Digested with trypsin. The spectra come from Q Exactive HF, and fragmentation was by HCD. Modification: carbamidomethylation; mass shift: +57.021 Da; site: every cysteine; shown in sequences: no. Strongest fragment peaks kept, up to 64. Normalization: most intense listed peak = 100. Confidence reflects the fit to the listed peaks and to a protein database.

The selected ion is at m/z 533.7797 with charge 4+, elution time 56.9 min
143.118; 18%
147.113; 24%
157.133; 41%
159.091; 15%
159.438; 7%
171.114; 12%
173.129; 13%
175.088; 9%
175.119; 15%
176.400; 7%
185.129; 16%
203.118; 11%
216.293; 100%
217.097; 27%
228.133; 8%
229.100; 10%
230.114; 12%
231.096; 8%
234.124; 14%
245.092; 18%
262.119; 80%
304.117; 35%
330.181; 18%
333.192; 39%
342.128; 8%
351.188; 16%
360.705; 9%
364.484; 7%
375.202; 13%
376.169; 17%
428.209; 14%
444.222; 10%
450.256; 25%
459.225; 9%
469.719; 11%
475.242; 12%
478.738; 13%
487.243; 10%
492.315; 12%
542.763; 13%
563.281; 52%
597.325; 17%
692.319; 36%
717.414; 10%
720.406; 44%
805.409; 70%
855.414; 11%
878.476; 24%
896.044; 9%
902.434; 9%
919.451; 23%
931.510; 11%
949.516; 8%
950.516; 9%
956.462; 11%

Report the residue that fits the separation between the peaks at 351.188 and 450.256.
With a residue mass of 99.068, valine (V) matches the gap of 99.068.

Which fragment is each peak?
ion	m/z
y1+	147.113
y3++	173.129
int. VAG	228.133
int. AGT	230.114
b3+	351.188
y6++	360.705
int. PMF	376.169
b7++	428.209
b4+	450.256
b8-H2O++	469.719
b8++	478.738
y4+	492.315
b9++	542.763
b5+	597.325
y6+	720.406
b7+	855.414
y8+	878.476
y9-H2O+	931.510
y9+	949.516
y9+ iso1	950.516
b8+	956.462

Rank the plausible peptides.
  RGHVFEETQVAGTPMFVVK (confidence 0.99)

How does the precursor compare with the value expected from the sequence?
Theoretical m/z = 533.7794, thus error = +0.6 ppm.

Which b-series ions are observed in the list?
b3, b4, b5, b7, b8 and b9.